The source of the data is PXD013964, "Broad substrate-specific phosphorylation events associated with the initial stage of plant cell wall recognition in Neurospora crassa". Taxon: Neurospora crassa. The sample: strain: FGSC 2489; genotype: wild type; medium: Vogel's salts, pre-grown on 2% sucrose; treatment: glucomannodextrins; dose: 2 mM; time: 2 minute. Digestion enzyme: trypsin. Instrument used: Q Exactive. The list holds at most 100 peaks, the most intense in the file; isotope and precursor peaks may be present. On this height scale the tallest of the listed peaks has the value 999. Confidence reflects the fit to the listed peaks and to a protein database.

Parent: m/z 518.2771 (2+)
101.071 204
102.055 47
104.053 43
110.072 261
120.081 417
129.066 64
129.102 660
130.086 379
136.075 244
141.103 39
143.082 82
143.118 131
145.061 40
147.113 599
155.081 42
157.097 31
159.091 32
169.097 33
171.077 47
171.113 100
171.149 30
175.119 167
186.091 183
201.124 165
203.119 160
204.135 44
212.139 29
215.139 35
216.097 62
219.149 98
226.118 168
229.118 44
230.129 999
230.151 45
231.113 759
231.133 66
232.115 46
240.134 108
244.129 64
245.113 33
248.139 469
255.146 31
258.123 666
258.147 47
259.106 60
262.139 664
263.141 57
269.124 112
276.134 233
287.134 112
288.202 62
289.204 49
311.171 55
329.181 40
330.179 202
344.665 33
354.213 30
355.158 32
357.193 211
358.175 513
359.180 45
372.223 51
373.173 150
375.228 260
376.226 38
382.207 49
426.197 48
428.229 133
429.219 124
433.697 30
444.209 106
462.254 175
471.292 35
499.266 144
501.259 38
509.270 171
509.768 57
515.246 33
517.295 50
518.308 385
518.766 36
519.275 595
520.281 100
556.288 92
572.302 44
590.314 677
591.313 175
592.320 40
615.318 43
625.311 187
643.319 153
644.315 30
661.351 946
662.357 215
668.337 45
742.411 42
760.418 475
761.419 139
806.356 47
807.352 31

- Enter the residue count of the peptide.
  10 residues.

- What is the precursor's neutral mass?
  In daltons, 1034.540, from (m/z − 1.00728) × 2.

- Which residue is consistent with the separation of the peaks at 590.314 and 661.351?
  Delta = 71.037; match: alanine (A) (residue mass 71.037).

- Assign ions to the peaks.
  101.071	a1
120.081	immonium F
129.066	int AG
129.102	y1-H2O
130.086	y1-NH3
143.082	int AA
143.118	int VA-CO
145.061	int GS
147.113	y1
171.113	int VA
201.124	int SL
216.097	int AGS
229.118	int LD
240.134	int GSL-H2O
244.129	y2-H2O
245.113	y2-NH3
248.139	a2
258.123	b2-H2O
258.147	int GSL
259.106	b2-NH3
262.139	y2
263.141	y2 iso1
276.134	b2
287.134	int AAGS
329.181	int AGSL
357.193	b3-H2O
358.175	b3-NH3
359.180	b3-NH3 iso1
373.173	int GSLD
375.228	y3
428.229	b4-H2O
429.219	b4-NH3
462.254	y4
499.266	b5-H2O
509.270	parent-H2O++
509.768	parent-H2O++ iso1
556.288	b6-H2O
572.302	y6-H2O
590.314	y6
591.313	y6 iso1
592.320	y6 iso2
643.319	b7-H2O
661.351	y7
662.357	y7 iso1
742.411	y8-H2O
760.418	y8
761.419	y8 iso1

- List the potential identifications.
  QFVAAGSLDK
Certainty: 99%
Other possibilities: none

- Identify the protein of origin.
  Transcriptional repressor rco-1 (rco-1, P78706), residues 440 to 449.

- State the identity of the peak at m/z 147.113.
  What appears at m/z 147.113 is y1, namely the last residue (K), charge 1+.